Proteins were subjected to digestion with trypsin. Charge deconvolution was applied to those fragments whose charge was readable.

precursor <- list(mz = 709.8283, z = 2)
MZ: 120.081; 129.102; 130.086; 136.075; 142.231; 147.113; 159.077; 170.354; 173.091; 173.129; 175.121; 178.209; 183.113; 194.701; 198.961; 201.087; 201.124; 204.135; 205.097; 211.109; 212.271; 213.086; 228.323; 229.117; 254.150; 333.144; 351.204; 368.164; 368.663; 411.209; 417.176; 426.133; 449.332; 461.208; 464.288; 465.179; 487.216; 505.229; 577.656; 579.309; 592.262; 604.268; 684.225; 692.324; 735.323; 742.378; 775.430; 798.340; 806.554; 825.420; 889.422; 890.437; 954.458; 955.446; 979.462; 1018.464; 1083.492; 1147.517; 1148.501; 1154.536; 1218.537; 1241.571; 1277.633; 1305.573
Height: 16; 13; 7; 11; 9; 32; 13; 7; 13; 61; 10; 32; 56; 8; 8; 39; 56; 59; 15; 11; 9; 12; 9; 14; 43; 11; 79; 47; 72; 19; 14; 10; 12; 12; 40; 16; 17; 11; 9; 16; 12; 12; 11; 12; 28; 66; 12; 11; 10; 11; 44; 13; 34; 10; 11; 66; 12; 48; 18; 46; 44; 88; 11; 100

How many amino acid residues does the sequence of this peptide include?
Residue count: 12.

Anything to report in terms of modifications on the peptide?
Yes: oxidation on M6.

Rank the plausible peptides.
- ISAEEM(ox)YDIFGK 0.99

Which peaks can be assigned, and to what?
120.08 (immonium F), 129.10 (y1-H2O), 130.09 (y1-NH3), 136.08 (immonium Y), 147.11 (y1), 159.08 (int SA), 173.09 (int AE-CO), 173.13 (a2), 183.11 (b2-H2O), 201.09 (int AE), 201.12 (b2), 204.14 (y2), 205.10 (int FG), 229.12 (int DI), 254.15 (b3-H2O), 351.20 (y3), 426.13 (int M(ox)YD), 464.29 (y4), 579.31 (y5), 742.38 (y6), 825.42 (y7-CH4SO), 889.42 (y7), 954.46 (y8-CH4SO), 1018.46 (y8), 1154.54 (y10-CH4SO), 1218.54 (y10), 1241.57 (y11-CH4SO), 1305.57 (y11)

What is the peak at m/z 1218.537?
The peak at m/z 1218.537 belongs to y10, i.e. the last 10 residues (AEEMYDIFGK), charge 1+.

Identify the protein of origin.
Splicing factor 3B subunit 6 (LOC118279590, A0A2H1W630, Spodoptera frugiperda), residues 30 to 41; the same sequence is also encoded elsewhere (other genes: 1).

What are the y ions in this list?
y1, y2, y3, y4, y5, y6, y7, y8, y10 and y11.

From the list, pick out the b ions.
b2.